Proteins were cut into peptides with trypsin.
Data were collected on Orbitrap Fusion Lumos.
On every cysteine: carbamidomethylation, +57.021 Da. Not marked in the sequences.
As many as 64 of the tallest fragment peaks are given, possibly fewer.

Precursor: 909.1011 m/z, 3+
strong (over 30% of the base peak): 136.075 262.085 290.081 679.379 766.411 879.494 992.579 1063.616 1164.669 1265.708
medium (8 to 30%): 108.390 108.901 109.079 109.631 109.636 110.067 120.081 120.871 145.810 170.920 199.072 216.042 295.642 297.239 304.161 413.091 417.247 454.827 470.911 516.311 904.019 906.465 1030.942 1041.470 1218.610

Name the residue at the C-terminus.
Arginine, i.e. R.

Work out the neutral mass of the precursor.
2724.281 Da; that is (m/z − 1.00728) times 3.

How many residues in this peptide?
Its length is 23 residues.

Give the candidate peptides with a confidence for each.
CEPGTKYEYNSMTTAILSYVLER - 99%

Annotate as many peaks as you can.
136.08 imm(Y); 262.09 a2; 290.08 b2; 304.16 y2; 417.25 y3; 516.31 y4; 679.38 y5; 766.41 y6; 879.49 y7; 992.58 y8; 1063.62 y9; 1164.67 y10; 1218.61 y21++; 1265.71 y11

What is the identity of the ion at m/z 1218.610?
The ion y21++ accounts for m/z 1218.610: the last 21 residues (PGTKYEYNSMTTAILSYVLER), charge 2+.

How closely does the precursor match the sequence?
The m/z calculates to 909.0998, so the error is +1.5 ppm.

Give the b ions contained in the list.
b2.